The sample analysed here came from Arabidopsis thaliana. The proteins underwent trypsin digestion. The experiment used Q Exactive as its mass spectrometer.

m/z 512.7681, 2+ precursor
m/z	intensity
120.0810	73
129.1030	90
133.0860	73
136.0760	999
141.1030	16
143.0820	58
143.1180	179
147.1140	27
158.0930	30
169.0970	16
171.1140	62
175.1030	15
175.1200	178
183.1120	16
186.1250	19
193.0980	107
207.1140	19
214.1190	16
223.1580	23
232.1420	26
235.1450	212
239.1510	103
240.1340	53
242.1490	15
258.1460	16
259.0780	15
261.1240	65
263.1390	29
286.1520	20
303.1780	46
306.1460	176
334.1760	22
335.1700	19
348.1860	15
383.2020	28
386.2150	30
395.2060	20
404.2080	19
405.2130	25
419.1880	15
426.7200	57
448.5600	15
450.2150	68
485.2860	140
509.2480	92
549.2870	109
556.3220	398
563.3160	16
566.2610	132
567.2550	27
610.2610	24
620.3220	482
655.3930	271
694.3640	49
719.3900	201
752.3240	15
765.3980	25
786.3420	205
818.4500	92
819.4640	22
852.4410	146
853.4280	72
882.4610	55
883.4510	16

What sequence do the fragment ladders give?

In neutral form, the 2+ precursor at m/z 512.7681 has a mass of 1023.522 Da.

y ladder, read from the C-terminal end, beginning with water plus a proton (19.018):
y1 175.1200: +156.1022 = R
y2 303.1780: +128.0580 = Q
y3 450.2150: +147.0370 = M(+15.99)
y4 549.2870: +99.0720 = V
y5 620.3220: +71.0350 = A
y6 719.3900: +99.0680 = V
y7 882.4610: +163.0710 = Y
From the final y ion to the whole peptide (MH+): 142.07 = possibly A + A

Here is the b series, read from the N-terminus and starting from a proton (1.007):
b2 143.0820: +142.0747 = possibly A + A
b3 306.1460: +163.0640 = Y
b4 405.2130: +99.0670 = V

Result: (142.0747 Da)YVAVM(+15.99)QR, incomplete where a mass is shown.

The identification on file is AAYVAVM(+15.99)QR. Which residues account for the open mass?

142.0747: AA, 142.074 by calculation
Calculated mass 1023.517 Da; observed 1023.522 Da.

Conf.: very strong
Assigned peaks:
136.08: immonium Y
143.08: b2+
143.12: internal-VA-CO
158.09: y1-NH3+
171.11: internal-VA
175.12: y1+
235.15: internal-YV-CO
263.14: internal-YV
286.15: y2-NH3+
303.18: y2+
306.15: b3+
334.18: internal-AYV
386.22: y3-CH4SO+
405.21: b4+
450.22: y3+
485.29: y4-CH4SO+
549.29: y4+
556.32: y5-CH4SO+
620.32: y5+
655.39: y6-CH4SO+
719.39: y6+
818.45: y7-CH4SO+
882.46: y7+